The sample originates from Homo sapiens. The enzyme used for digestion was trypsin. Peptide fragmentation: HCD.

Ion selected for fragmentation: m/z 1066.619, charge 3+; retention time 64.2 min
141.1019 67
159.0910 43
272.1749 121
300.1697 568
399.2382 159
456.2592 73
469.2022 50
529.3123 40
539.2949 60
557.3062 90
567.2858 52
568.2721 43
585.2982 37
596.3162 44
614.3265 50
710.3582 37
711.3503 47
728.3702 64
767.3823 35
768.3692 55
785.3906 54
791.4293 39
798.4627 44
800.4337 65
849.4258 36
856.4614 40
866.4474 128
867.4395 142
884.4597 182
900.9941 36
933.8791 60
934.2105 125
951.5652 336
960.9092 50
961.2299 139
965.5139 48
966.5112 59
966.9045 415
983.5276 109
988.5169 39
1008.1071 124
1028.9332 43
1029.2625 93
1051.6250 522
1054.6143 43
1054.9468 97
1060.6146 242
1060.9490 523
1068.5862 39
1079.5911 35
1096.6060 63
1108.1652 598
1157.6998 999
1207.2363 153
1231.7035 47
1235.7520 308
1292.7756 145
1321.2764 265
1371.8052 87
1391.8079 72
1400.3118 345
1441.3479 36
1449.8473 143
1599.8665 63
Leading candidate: LWVGTGNGVVISIPLTETVVLHRGQLLGLR - fairly confident
Mods: none | Formula: C146H245N41O39 | Monoisotopic mass: 3196.8448 Da | Bond coverage: 12 of 29 | Protein's organism: Homo sapiens | Observed mass: 3196.835 Da
Fragment ions:
141.1019 67 ?
159.0910 43 imm W
272.1749 121 a2
300.1697 568 b2
399.2382 159 b3
456.2592 73 b4
469.2022 50 ?
529.3123 40 a5
539.2949 60 b5-H2O
557.3062 90 b5
567.2858 52 ?
568.2721 43 ?
585.2982 37 ?
596.3162 44 b6-H2O
614.3265 50 b6
710.3582 37 b7-H2O
711.3503 47 b7-NH3
728.3702 64 b7
767.3823 35 b8-H2O
768.3692 55 b8-NH3
785.3906 54 b8
791.4293 39 ?
798.4627 44 ?
800.4337 65 ?
849.4258 36 ?
856.4614 40 a9
866.4474 128 b9-H2O
867.4395 142 b9-NH3
884.4597 182 b9
900.9941 36 ?
933.8791 60 y27+++
934.2105 125 y27+++ isotope
951.5652 336 y17++
960.9092 50 ?
961.2299 139 ?
965.5139 48 b10-H2O
966.5112 59 ?
966.9045 415 y28+++
983.5276 109 b10
988.5169 39 ?
1008.1071 124 y18++
1028.9332 43 ?
1029.2625 93 ?
1051.6250 522 y19++
1054.6143 43 ?
1054.9468 97 ?
1060.6146 242 parent-H2O+++
1060.9490 523 parent-NH3+++
1068.5862 39 ?
1079.5911 35 b11-NH3
1096.6060 63 b11
1108.1652 598 y20++
1157.6998 999 y21++
1207.2363 153 y22++
1231.7035 47 ?
1235.7520 308 y23++
1292.7756 145 y24++
1321.2764 265 y25++
1371.8052 87 y26++
1391.8079 72 y27-NH3++
1400.3118 345 y27++
1441.3479 36 ?
1449.8473 143 y28++
1599.8665 63 ?